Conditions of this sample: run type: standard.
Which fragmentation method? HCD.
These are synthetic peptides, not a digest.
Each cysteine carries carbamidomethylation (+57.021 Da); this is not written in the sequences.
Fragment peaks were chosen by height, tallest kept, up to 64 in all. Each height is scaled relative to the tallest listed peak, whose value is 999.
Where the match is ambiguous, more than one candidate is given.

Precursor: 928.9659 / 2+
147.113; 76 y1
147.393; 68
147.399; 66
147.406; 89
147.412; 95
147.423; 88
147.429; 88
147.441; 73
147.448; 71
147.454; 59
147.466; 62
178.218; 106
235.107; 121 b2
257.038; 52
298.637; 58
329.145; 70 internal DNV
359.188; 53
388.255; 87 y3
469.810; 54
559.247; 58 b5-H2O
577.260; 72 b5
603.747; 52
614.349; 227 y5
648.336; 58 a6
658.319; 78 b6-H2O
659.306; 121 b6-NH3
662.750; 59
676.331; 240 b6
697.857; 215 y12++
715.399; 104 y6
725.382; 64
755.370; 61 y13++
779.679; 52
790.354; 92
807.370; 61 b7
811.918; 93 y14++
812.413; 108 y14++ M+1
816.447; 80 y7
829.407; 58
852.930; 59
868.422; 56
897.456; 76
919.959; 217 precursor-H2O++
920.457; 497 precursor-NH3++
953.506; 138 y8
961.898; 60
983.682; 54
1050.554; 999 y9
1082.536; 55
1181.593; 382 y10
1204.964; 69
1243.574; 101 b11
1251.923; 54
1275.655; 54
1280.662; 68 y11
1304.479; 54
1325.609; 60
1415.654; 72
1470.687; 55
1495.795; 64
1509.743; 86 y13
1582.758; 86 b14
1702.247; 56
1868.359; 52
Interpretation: SFLDNVMPHTTPELQK, 0.99
Modified residues: none | Error: +1.8 ppm | Intensity explained: 65% | Measured neutral mass: 1855.917 Da | Residues the ladder does not order: S1-F2, P12-E13